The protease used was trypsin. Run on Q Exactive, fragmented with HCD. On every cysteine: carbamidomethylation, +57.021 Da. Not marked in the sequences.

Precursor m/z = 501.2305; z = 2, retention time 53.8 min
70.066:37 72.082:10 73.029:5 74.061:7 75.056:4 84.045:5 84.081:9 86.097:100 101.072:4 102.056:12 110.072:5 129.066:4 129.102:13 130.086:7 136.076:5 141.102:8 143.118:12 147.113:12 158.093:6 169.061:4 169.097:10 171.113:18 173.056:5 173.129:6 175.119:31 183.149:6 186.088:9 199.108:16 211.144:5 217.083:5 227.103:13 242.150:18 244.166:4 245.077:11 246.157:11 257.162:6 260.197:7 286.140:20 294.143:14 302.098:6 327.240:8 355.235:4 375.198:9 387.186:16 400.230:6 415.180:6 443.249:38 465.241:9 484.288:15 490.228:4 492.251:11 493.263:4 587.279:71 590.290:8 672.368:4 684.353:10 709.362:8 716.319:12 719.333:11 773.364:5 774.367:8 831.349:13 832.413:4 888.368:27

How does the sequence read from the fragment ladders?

The precursor sits at m/z 501.2305 with charge 2+, so the neutral mass is 1000.446 Da.

Series: y; read from: C-terminus; start: water plus a proton (19.018):
y1 175.119: +156.101 = R
y2 246.157: +71.038 = A
y3 375.198: +129.041 = E
y4 490.228: +115.030 = D
y5 587.279: +97.051 = P
y6 716.319: +129.040 = E
y7 831.349: +115.030 = D
y8 888.368: +57.019 = G
What is left from the last y ion to MH+: 113.09 = L/I

b ladder from the N-terminus, baseline proton = 1.007:
b2 171.113: +170.106 = a gap that may be A + V, or G + L/I (this step gives no order)
b3 286.140: +115.027 = D
b4 415.180: +129.040 = E

So the match is LGDEPDEAR, and its mass works out to 1000.446 Da. The mass differences alone cannot distinguish L from I.

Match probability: 99%
What each peak is: 70.066 [immonium P], 84.045 [immonium E-H2O], 86.097 [immonium L/I], 102.056 [immonium E], 143.118 [a(2)], 158.093 [y(1)-NH3], 171.113 [b(2)], 173.056 [int. GD], 175.119 [y(1)], 199.108 [int. EP-CO], 217.083 [int. DE-CO], 227.103 [int. EP], 245.077 [int. DE], 246.157 [y(2)], 286.140 [b(3)], 294.143 [y(5)++], 302.098 [int. GDE], 375.198 [y(3)], 387.186 [a(4)], 415.180 [b(4)], 490.228 [y(4)], 587.279 [y(5)], 716.319 [y(6)], 831.349 [y(7)], 888.368 [y(8)]